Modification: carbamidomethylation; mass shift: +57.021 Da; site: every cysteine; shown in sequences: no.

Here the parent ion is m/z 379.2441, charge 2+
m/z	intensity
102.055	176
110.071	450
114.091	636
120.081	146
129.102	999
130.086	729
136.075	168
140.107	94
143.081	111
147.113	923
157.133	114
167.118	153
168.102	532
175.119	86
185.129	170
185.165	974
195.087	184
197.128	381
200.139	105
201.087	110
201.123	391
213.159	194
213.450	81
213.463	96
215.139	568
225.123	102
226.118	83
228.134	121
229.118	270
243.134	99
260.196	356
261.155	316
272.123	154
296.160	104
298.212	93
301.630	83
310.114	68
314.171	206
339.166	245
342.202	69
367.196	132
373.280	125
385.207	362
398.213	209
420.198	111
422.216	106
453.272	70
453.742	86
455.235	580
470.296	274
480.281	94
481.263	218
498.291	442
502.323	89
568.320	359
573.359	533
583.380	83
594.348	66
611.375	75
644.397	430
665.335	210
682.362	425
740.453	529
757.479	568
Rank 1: AIAELIK 60%; else LAEALIK 15%
Measured neutral mass: 756.474 Da
Annotation (best match): 102.055 is immonium E, 129.102 is y1-H2O, 130.086 is y1-NH3, 147.113 is y1, 157.133 is a2, 167.118 is b2-H2O, 185.129 is b2, 260.196 is y2, 296.160 is int IAE-H2O, 314.171 is int IAE, 367.196 is b4-H2O, 373.280 is y3, 385.207 is b4, 470.296 is a5, 480.281 is b5-H2O, 498.291 is b5, 502.323 is y4, 573.359 is y5, 583.380 is a6, 611.375 is b6, 757.479 is precursor

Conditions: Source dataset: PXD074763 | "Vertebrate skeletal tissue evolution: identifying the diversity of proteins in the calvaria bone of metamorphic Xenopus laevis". Sample from Xenopus laevis. The sample: material: calvaria bone (frontoparietal); time: stage NF60 (metamorphic tadpole). Digest: trypsin. MS instrument: Q Exactive HF-X. Note that fragments of known charge are reported as if singly charged.